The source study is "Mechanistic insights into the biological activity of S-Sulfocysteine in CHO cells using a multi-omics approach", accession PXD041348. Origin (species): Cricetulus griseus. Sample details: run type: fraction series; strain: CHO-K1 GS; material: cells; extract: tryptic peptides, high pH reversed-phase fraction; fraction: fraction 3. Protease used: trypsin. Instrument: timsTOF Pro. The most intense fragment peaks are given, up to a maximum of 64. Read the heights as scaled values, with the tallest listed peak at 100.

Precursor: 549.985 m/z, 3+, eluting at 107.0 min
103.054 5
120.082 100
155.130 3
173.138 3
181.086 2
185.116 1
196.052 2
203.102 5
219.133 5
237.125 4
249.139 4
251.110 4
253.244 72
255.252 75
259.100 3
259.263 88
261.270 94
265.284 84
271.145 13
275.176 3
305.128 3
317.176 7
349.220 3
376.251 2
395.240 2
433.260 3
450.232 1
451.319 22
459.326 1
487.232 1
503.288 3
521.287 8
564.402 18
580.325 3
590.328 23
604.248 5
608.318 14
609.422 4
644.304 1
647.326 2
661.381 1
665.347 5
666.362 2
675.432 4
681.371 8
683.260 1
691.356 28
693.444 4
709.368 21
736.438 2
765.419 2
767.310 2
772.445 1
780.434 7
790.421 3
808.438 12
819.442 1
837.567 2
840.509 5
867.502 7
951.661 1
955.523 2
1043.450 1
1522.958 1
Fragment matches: y1 at 451.319 | y2 at 564.402 | y3 at 693.444 | y4 at 840.509 | b2 at 521.287 | b3 at 608.318 | b4 at 709.368 | b5 at 808.438 | y3-18 at 675.432 | b4-18 at 691.356 | b5-18 at 790.421 | a3 at 580.325 | a4 at 681.371 | a5 at 780.434 | Imm-F at 120.082
Putative IDs:
* [+304.2071]-ESSTVFELK[+304.2071] 99%
Intensity explained: 31%
Bond coverage: 7 of 8
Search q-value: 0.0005
Observed mass: 1646.933 Da